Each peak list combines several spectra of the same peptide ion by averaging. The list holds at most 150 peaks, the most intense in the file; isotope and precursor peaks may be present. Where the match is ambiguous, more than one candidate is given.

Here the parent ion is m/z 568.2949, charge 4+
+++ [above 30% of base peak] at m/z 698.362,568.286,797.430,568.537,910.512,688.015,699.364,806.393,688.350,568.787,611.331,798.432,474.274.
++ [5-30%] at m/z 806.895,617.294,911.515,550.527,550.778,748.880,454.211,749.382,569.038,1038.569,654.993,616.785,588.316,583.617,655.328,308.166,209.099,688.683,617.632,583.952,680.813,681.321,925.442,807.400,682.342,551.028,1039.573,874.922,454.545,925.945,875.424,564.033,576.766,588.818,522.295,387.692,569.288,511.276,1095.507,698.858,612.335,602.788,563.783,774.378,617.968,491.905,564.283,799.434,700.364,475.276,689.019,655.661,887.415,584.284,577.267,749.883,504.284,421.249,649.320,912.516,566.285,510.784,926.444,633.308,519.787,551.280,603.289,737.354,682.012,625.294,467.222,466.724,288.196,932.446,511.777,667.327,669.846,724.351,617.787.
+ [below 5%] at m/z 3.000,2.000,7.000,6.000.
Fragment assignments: [(288.196, "y2 +LR"), (474.274, "y3 +W"), (611.331, "y4 +H"), (698.362, "y5 +S"), (797.430, "y6 +V"), (910.512, "y7 +L"), (1038.569, "y8 +Q"), (519.787, "y8^2+"), (588.316, "y9^2+ +H"), (669.846, "y10^2+ +Y"), (748.880, "y12^2+ +TG"), (806.393, "y13^2+ +D"), (874.922, "y14^2+ +H"), (583.617, "y14^3+"), (925.442, "y15^2+ +T"), (617.294, "y15^3+"), (654.993, "y16^3+ +L"), (688.015, "y17^3+ +V"), (550.527, "y18^4+ +H"), (209.099, "b2 +AH"), (308.166, "b3 +V"), (421.249, "b4 +L"), (522.295, "b5 +T"), (774.378, "b7 +HD"), (387.692, "b7^2+"), (932.446, "b9 +TG"), (466.724, "b9^2+"), (1095.507, "b10 +Y"), (616.785, "b11^2+ +H"), (680.813, "b12^2+ +Q"), (454.211, "b12^3+"), (737.354, "b13^2+ +L"), (491.905, "b13^3+"), (510.784, "y8-H2O^2+"), (511.276, "y8-NH3^2+"), (504.284, "b5-H2O"), (563.783, "parent-H2O^4+"), (564.033, "parent-NH3^4+"), (568.286, "parent^4+"), (467.222, "internal-LTHD"), (454.545, "b12^3+ M+1"), (475.276, "y3 M+1"), (511.777, "y8-NH3^2+ M+1"), (550.778, "y18^4+ M+1"), (551.028, "y18^4+ M+2"), (551.280, "y18^4+ M+3"), (564.283, "parent-NH3^4+ M+1"), (568.537, "parent^4+ M+1"), (568.787, "parent^4+ M+2"), (569.038, "parent^4+ M+3"), (583.952, "y14^3+ M+1"), (584.284, "y14^3+ M+2"), (588.818, "y9^2+ M+1"), (612.335, "y4 M+1"), (617.632, "y15^3+ M+1"), (617.968, "y15^3+ M+2"), (655.328, "y16^3+ M+1"), (655.661, "y16^3+ M+2"), (681.321, "b12^2+ M+1"), (688.350, "y17^3+ M+1"), (688.683, "y17^3+ M+2"), (689.019, "y17^3+ M+3"), (699.364, "y5 M+1"), (700.364, "y5 M+2"), (749.382, "y12^2+ M+1"), (749.883, "y12^2+ M+2"), (798.432, "y6 M+1"), (799.434, "y6 M+2"), (806.895, "y13^2+ M+1"), (807.400, "y13^2+ M+2"), (875.424, "y14^2+ M+1"), (911.515, "y7 M+1"), (912.516, "y7 M+2"), (925.945, "y15^2+ M+1"), (926.444, "y15^2+ M+2"), (1039.573, "y8 M+1")]
Candidate sequences: {"AHVLTHDTGYHQLVSHWLR": 0.99}
Modified residues: none; Theoretical neutral mass: 2269.1505 Da; Order not fixed by the main ion series: T8-G9, L18-R19

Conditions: The sample derives from Zea mays. The peptide ions were fragmented by CID.